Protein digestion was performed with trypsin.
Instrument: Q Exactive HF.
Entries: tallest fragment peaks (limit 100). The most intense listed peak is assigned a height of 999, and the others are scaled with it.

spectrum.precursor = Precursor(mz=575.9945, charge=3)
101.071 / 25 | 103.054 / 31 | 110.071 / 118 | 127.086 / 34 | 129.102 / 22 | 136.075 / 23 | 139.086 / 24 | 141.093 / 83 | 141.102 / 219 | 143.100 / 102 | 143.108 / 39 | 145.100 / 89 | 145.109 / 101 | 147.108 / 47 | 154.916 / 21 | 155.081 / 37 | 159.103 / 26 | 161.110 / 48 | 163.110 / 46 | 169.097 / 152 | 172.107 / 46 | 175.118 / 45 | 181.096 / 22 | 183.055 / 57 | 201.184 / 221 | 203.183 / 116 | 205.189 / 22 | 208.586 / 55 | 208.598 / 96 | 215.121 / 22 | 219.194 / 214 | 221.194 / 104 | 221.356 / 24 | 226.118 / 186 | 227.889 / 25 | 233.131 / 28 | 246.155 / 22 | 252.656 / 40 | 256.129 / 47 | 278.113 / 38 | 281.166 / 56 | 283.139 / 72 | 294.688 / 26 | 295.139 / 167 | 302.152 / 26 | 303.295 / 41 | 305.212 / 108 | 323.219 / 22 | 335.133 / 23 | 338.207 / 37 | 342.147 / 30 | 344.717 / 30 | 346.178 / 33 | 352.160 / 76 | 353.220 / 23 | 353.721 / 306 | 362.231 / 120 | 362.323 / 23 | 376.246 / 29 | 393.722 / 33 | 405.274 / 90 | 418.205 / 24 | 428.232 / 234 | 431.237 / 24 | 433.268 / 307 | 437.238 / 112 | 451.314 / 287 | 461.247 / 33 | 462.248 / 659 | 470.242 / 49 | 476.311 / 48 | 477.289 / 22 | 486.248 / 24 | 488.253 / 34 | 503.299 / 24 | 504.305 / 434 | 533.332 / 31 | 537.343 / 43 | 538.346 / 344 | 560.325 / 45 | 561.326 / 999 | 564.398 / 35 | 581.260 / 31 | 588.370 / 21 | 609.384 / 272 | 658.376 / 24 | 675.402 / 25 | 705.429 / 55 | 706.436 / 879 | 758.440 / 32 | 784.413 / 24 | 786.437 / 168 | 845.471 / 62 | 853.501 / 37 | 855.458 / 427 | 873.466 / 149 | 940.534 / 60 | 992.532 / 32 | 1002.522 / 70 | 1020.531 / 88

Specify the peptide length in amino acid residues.
It has 12 residues.

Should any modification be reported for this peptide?
Yes. The peptide carries the following: an iTRAQ 8-plex tag on the N-terminus and an iTRAQ 8-plex tag on K12.

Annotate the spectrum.
451.314 y1; 538.346 y2; 609.384 y3; 706.436 y4; 353.721 y4^2+; 853.501 y5; 940.534 y6; 362.231 b1; 433.268 b2; 504.305 b3; 561.326 b4; 658.376 b5; 786.437 b6; 873.466 b7; 1020.531 b8; 344.717 y4-18^2+; 855.458 b7-18; 1002.522 b8-18; 405.274 a2; 476.311 a3; 533.332 a4; 758.440 a6; 845.471 a7; 127.086 int GP-28; 141.102 int PA-28; 155.081 int GP; 169.097 int PA; 226.118 int PQ; 256.129 int PAS; 283.139 int GPQ; 101.071 Q immonium; 305.212 intact tag

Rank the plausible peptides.
  [+304.2054]-GAAGPQSFPASK[+304.2054] (0.99)

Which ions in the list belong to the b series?
b1, b2, b3, b4, b5, b6, b7 and b8.

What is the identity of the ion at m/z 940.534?
The annotation at m/z 940.534 is y6, which stands for the last 6 residues (SFPASK), charge 1+.

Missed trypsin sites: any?
No missed cleavages.